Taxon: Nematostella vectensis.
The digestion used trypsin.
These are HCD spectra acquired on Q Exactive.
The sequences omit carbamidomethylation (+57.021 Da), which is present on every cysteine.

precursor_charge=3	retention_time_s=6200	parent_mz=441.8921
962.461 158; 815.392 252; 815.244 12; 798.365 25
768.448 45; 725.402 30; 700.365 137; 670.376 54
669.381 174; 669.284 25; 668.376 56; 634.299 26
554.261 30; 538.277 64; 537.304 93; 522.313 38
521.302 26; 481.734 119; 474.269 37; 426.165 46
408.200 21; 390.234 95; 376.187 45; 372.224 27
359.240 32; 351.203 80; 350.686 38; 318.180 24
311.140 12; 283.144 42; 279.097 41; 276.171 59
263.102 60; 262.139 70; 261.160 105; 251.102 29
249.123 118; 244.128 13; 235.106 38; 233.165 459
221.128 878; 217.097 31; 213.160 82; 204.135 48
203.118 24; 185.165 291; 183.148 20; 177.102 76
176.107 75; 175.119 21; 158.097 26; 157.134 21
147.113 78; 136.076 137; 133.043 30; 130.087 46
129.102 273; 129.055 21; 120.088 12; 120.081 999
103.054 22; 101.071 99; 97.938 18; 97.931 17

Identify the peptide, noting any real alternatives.
TFLFDYFKDK (99%)

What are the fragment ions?
F immonium (120.08), y1-H2O (129.10), y1-NH3 (130.09), Y immonium (136.08), y1 (147.11), a2 (221.13), int(FL-CO) (233.17), int(FD-CO) (235.11), y2-H2O (244.13), b2 (249.12), int(DY-CO) (251.10), int(FL) (261.16), y2 (262.14), int(FD) (263.10), int(FK) (276.17), int(DY) (279.10), int(YF-CO) (283.14), int(YF) (311.14), y5++ (350.69), y3-H2O (372.22), int(LFD) (376.19), y3 (390.23), y6++ (408.20), int(FDY) (426.17), y7++ (481.73), y4 (537.30), y8++ (538.28), int(DYFK) (554.26), y5 (700.37), y6-NH3 (798.37), y6 (815.39), y7 (962.46)

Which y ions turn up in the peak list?
y1, y2, y3, y4, y5, y6, y7 and y8.